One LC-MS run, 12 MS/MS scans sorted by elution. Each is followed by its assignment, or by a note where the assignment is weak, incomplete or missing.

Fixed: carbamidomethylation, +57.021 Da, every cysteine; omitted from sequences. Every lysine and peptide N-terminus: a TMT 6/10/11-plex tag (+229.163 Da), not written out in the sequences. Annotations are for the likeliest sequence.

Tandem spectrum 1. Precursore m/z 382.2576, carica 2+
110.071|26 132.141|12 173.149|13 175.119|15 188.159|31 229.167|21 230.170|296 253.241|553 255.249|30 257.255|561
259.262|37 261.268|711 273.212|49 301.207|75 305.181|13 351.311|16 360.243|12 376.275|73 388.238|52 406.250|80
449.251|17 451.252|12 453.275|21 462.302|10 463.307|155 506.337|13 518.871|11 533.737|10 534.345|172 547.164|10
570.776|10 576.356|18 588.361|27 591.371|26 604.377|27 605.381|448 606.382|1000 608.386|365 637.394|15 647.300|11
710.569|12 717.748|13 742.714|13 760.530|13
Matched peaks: -
Top candidate: unknown

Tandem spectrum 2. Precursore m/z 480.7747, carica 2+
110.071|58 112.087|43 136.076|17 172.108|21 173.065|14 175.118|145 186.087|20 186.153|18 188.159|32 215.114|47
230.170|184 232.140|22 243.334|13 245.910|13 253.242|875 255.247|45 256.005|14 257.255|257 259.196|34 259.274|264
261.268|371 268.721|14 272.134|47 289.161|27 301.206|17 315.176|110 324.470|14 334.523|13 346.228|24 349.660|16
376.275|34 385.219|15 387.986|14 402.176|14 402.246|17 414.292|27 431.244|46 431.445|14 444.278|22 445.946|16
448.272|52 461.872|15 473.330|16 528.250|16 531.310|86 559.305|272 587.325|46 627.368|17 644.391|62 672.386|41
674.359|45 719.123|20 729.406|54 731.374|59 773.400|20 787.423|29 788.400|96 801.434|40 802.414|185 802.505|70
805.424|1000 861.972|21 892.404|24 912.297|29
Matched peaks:
559.31: b4
230.17: cleaved tag
175.12: y1
531.31: a4
644.39: a5
729.41: b6
272.13: y3-NH3
215.11: y2-NH3
431.24: b3
587.33: y6
674.36: y7
112.09: R-NH3 immonium
672.39: b5
259.20: a1
289.16: y3
346.23: a2
232.14: y2
402.25: y4
385.22: y4-NH3
Top candidate: GSGQLGGR (95%)
Theoretical neutral mass: 959.5351 Da; Backbone bonds with an ion: 7 of 7

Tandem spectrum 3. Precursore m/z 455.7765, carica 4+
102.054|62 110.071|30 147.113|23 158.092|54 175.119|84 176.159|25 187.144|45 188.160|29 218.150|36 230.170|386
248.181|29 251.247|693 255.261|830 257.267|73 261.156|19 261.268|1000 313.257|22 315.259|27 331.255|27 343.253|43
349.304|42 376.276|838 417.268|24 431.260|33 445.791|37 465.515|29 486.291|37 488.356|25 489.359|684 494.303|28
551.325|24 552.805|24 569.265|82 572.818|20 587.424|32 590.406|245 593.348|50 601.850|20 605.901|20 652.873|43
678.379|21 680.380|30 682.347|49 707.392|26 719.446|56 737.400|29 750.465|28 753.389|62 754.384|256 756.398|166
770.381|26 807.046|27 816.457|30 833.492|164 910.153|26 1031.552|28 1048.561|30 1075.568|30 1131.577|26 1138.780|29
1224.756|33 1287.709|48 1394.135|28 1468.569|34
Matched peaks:
376.28: y1
489.36: y2
230.17: cleaved tag
590.41: y3
833.49: y5
102.05: E immonium
719.45: y4
587.42: b1
494.30: b4 2+
551.33: b5 2+
Top candidate: KREDNETLK (95%)
Theoretical neutral mass: 1819.0772 Da; Backbone bonds with an ion: 6 of 8

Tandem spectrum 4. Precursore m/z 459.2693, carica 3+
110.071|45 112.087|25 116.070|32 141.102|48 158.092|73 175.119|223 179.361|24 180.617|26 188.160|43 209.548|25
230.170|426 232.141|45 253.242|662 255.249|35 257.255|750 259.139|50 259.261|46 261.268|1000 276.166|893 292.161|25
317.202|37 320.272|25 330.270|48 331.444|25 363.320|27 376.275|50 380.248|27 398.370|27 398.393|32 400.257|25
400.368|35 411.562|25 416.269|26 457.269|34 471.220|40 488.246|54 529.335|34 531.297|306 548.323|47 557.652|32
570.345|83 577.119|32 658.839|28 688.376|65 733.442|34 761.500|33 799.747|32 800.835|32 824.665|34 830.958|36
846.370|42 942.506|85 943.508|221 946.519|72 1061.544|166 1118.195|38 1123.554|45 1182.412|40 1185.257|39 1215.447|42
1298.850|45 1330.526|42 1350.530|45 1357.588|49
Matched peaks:
276.17: y2
230.17: cleaved tag
531.30: b3
175.12: y1
943.51: y6-NH3
570.35: internal DKP
158.09: y1-NH3
488.25: y4
259.14: y2-NH3
471.22: y4-NH3
317.20: b1
416.27: b2
112.09: R-NH3 immonium
Top candidate: SVDKPDTR (90%)
Theoretical neutral mass: 1374.7873 Da; Backbone bonds with an ion: 6 of 7

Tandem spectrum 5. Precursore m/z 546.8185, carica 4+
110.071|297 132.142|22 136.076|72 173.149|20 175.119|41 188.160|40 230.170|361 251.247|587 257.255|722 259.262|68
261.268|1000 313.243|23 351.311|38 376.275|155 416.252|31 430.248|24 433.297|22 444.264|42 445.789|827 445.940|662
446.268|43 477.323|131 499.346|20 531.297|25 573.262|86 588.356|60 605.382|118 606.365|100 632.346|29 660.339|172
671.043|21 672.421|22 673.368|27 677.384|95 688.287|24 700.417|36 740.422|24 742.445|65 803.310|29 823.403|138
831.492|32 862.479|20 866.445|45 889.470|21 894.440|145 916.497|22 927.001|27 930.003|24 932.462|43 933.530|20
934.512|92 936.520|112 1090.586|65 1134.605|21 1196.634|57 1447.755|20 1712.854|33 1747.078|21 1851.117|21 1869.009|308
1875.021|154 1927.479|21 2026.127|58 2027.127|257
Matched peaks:
230.17: cleaved tag
376.28: y1
606.37: y3
677.38: y8 2+
588.36: y3-H2O
831.49: b3
416.25: b3 2+
1134.61: b6
Top candidate: KEDSSESKTEK (50%); other (50%)

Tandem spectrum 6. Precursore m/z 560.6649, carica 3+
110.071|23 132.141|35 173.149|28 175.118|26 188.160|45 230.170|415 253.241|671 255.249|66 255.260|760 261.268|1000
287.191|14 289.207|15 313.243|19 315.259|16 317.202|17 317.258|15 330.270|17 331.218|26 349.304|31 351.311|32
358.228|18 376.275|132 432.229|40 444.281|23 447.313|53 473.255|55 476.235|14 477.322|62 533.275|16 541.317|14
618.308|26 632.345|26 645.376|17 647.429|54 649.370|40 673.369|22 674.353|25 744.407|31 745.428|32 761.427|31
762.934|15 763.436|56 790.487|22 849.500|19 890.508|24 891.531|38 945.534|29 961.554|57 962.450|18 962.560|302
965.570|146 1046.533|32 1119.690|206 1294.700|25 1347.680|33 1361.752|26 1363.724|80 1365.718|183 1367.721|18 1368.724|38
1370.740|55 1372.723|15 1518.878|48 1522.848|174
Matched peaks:
230.17: cleaved tag
376.28: y1
477.32: y2
432.23: b2
649.37: y4
632.35: y4-NH3
674.35: b4
317.20: b1
289.21: a1
Top candidate: SDLEKGDTK (90%)
Theoretical neutral mass: 1678.9710 Da; Backbone bonds with an ion: 6 of 8

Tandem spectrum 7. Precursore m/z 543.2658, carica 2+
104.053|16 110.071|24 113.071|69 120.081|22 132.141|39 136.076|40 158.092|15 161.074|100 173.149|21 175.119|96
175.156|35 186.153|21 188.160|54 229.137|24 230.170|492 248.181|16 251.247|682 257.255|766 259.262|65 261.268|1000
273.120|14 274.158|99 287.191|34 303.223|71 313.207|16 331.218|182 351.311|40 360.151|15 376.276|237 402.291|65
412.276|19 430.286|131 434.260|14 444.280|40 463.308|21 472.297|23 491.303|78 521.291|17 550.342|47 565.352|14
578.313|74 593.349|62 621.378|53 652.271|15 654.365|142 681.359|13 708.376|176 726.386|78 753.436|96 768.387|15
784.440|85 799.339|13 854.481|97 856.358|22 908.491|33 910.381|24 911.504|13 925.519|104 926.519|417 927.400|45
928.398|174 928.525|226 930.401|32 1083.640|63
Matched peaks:
230.17: cleaved tag
175.12: y1
578.31: b4
287.19: b1
120.08: F immonium
521.29: b3
104.05: M immonium
360.15: y3-NH3
158.09: y1-NH3
652.27: y6
434.26: b2
273.12: y2-NH3
799.34: y7
Top candidate: GFSGMSDR (70%); other (30%)

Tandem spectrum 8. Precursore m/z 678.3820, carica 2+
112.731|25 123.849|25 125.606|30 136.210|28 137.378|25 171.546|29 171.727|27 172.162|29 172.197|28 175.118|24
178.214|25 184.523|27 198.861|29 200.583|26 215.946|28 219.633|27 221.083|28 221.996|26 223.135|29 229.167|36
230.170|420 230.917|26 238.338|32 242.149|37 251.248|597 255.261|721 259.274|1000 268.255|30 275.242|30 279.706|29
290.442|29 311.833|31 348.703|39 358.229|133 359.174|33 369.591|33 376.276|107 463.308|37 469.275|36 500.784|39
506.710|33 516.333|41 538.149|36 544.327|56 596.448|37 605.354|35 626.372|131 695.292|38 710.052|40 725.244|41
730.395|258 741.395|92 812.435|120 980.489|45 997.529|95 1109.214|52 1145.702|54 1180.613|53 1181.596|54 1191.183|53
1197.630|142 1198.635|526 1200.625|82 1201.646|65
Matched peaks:
230.17: cleaved tag
730.40: b5
358.23: b1
626.37: y3
812.44: y5
376.28: y1
741.40: y4
544.33: b3
980.49: b7
516.33: a3
463.31: y2
Top candidate: QSVADYSK (85%); other (15%)
Theoretical neutral mass: 1354.7498 Da; Backbone bonds with an ion: 6 of 7

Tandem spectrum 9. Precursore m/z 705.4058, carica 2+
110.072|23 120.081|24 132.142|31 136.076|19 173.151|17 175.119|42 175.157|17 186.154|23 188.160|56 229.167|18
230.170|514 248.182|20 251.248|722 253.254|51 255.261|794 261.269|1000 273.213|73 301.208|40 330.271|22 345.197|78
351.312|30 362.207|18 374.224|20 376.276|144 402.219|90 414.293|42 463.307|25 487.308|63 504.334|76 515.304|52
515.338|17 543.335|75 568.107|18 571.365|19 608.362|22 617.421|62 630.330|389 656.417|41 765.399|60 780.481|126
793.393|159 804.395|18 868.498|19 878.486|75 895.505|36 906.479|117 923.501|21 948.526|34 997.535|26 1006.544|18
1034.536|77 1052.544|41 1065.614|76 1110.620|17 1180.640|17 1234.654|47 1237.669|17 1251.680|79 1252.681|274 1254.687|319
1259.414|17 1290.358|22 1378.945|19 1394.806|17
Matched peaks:
230.17: cleaved tag
630.33: b4
793.39: b5
376.28: y1
780.48: y4
906.48: b6
402.22: b2
345.20: b1
1034.54: b7
504.33: y2
1065.61: y7
878.49: y5-NH3
487.31: a3
617.42: y3
765.40: a5
515.30: b3
895.51: y5
374.22: a2
136.08: Y immonium
1006.54: a7
Top candidate: DGIDYLQK (98%)
Theoretical neutral mass: 1408.7968 Da; Backbone bonds with an ion: 7 of 7

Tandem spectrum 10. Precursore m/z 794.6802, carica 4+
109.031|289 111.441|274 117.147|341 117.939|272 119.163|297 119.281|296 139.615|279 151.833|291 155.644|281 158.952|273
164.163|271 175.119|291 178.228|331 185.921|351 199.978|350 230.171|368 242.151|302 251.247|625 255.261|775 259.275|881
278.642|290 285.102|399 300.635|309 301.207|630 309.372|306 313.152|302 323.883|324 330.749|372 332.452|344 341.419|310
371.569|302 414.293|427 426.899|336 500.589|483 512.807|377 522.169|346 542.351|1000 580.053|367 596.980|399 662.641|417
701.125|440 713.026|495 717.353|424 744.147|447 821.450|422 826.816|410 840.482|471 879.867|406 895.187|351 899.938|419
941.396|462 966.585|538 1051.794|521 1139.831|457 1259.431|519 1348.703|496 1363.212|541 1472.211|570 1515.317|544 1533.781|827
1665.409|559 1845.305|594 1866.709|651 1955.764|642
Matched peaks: -
Top candidate: no reliable match

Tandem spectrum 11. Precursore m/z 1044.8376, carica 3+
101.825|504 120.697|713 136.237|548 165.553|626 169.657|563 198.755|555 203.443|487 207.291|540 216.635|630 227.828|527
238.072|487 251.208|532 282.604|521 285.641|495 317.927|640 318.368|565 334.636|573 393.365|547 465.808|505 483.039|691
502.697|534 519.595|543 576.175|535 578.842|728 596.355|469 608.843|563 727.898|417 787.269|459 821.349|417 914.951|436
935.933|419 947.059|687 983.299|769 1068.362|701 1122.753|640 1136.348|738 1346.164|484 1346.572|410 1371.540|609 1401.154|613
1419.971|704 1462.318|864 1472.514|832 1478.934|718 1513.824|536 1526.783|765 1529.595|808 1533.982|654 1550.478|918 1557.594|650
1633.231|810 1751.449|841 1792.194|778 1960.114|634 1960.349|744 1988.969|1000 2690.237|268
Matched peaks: -
Top candidate: unassigned

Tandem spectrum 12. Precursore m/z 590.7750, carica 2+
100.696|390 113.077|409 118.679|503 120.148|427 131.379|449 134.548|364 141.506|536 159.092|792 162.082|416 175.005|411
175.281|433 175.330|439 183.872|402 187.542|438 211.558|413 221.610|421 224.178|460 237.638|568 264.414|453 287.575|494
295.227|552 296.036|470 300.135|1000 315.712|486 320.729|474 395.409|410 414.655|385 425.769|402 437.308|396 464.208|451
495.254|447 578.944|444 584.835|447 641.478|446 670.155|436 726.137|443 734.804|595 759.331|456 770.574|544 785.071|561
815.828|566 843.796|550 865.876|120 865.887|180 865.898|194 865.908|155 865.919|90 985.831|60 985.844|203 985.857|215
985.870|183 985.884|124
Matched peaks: -
Top candidate: no reliable match

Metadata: The sample was taken from Mytilus galloprovincialis. The sample: run type: fraction series; material: gills; mixed conditions: control, solvent control (acetone) and TDCPP 10 µg/L at 7 and 28 days; extract: high pH reversed-phase peptide fraction; fraction: fraction 4. Digestion protease: trypsin. Acquired on LTQ Orbitrap Elite.